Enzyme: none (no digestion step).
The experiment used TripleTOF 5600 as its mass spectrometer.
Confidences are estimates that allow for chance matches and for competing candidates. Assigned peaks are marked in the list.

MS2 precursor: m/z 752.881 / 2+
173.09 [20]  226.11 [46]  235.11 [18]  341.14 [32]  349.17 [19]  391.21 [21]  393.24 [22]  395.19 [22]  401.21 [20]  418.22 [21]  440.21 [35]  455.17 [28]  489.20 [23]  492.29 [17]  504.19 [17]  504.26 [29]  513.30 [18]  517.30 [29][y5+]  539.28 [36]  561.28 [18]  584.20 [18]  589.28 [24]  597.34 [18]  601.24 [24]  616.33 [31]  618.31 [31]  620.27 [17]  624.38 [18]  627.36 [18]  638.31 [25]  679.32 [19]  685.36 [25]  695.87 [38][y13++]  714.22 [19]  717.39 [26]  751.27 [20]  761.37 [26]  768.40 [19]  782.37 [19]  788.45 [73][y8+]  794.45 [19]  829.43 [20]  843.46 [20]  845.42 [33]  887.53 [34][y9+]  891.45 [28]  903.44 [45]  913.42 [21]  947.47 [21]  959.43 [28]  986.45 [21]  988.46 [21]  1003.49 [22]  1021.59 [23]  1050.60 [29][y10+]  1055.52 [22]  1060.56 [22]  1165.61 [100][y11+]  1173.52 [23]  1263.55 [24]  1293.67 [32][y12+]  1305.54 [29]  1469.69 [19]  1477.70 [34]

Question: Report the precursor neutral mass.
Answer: 1503.747 Da = 2 × (m/z − 1.00728).

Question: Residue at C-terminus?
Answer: Lysine (K).

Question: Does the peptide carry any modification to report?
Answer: None.

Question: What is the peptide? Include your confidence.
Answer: NPQDYVATVADALK, 0.90